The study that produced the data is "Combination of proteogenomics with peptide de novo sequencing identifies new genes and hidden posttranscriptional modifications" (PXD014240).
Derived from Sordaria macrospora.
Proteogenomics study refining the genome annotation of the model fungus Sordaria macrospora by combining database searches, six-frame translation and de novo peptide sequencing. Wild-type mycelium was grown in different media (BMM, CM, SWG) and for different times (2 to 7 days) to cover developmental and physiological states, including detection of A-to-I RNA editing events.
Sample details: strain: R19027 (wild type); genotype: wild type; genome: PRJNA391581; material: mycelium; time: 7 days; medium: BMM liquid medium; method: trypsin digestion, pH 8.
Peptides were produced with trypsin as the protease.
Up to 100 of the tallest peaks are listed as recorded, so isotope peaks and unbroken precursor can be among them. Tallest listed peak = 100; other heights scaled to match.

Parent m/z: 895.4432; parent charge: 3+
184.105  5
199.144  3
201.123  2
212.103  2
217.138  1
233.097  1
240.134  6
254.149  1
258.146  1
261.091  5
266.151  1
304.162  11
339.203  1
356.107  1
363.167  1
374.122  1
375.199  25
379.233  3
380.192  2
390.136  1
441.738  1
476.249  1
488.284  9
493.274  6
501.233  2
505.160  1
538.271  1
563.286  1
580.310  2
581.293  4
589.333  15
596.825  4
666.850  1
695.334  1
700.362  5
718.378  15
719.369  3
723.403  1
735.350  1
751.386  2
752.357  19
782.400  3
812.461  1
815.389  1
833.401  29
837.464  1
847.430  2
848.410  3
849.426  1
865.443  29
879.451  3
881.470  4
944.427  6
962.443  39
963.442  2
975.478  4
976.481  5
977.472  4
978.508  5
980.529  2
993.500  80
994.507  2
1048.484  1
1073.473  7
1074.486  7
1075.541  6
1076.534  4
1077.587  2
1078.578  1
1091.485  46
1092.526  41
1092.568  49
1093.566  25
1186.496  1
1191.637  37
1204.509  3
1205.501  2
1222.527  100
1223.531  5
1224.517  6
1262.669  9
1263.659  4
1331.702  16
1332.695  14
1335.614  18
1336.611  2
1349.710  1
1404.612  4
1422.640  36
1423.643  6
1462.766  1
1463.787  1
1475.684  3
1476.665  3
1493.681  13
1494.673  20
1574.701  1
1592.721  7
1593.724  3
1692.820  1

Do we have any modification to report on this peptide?
No.

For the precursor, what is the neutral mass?
It comes to 2683.308 Da, via (m/z − 1.00728) × 3.

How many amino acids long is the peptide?
Residue count: 25.

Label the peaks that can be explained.
y2 +ER 304.162, y3 +A 375.199, y4 +L 488.284, y5 +T 589.333, y6 +E 718.378, y7 +D 833.401, y8 +E 962.443, y9 +E 1091.485, y10 +M 1222.527, y11 +L 1335.614, y12 +S 1422.640, y13 +A 1493.681, b2 +NP 212.103, b4 +PA 380.192, b5 +L 493.274, b6 +S 580.310, b7 +D 695.334, b8 +G 752.357, b9 +L 865.443, b10 +Q 993.500, b11 +V 1092.568, b12 +V 1191.637, b13 +A 1262.669, b14 +S 1349.710, y6-18 700.362, y7-18 815.389, y8-18 944.427, y9-18 1073.473, y10-18 1204.509, y13-18 1475.684, y13-17 1476.665, b4-17 363.167, b5-17 476.249, b6-17 563.286, b9-18 847.430, b9-17 848.410, b10-17 976.481, b11-17 1075.541, b14-18 1331.702, a2 184.105, internal VV 199.144, internal LS 201.123, internal ME-28 233.097, internal VAS-18 240.134, internal VAS 258.146, internal ME 261.091, internal PPA 266.151, internal EED-18 356.107, internal EED 374.122, internal PPAL 379.233, internal MEE 390.136, internal MEED 505.160, internal PPALSD 581.293, y8 M+1 963.442, b10 M+1 994.507, b11 M+1 1093.566, y10 M+1 1223.531, b14-18 M+1 1332.695, y11 M+1 1336.611, y12 M+1 1423.643, y13 M+1 1494.673

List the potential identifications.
{"NPPALSDGLQVVASLMEEDETLAER": "confident, 99%"}

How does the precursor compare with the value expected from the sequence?
The calculated m/z equals 895.4410; accordingly, the error equals +2.5 ppm.

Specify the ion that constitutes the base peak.
That's y10 at m/z 1222.527, in other words the last 10 residues (MEEDETLAER), charge 1+.

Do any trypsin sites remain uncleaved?
Zero missed sites.